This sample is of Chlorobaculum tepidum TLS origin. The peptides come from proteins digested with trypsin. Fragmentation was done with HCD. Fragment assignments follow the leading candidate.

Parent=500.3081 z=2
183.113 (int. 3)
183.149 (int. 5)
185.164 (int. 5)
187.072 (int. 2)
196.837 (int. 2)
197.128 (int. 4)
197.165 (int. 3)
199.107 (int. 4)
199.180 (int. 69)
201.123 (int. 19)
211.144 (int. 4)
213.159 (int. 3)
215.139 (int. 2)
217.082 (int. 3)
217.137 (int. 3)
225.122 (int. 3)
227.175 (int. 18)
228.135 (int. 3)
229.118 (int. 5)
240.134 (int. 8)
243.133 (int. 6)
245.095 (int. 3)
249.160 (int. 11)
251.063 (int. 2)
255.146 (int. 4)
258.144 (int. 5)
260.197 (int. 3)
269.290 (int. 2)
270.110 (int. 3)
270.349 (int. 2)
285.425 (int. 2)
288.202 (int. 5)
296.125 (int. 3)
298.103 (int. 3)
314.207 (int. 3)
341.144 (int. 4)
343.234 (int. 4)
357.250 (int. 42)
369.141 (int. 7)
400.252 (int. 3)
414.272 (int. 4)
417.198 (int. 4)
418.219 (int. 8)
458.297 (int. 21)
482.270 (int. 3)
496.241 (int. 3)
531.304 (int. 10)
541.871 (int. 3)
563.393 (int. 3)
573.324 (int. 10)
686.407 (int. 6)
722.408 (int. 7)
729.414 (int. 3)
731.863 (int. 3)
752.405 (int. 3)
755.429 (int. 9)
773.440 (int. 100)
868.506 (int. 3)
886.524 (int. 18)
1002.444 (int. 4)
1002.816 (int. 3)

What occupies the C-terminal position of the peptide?
Lysine, symbol K.

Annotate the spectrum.
- 260.197: y2
- 357.250: y3
- 458.297: y4
- 573.324: y5
- 686.407: y6
- 773.440: y7
- 886.524: y8
- 227.175: b2
- 314.207: b3
- 755.429: y7-H2O
- 868.506: y8-H2O
- 722.408: b7-H2O
- 199.180: a2
- 183.113: int LS-H2O
- 183.149: int PL-CO
- 199.107: int TP
- 201.123: int LS
- 211.144: int PL
- 217.082: int DT
- 229.118: int LD
- 417.198: int SLDT

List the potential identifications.
1. LLSLDTPLK 99%

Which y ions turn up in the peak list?
y2, y3, y4, y5, y6, y7 and y8.

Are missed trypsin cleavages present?
Missed cleavages: none.

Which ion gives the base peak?
Peak at m/z 773.440, assigned y7: the last 7 residues (SLDTPLK), charge 1+.

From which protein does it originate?
Type III restriction system endonuclease (res, Q8KDY3), residues 508 to 516.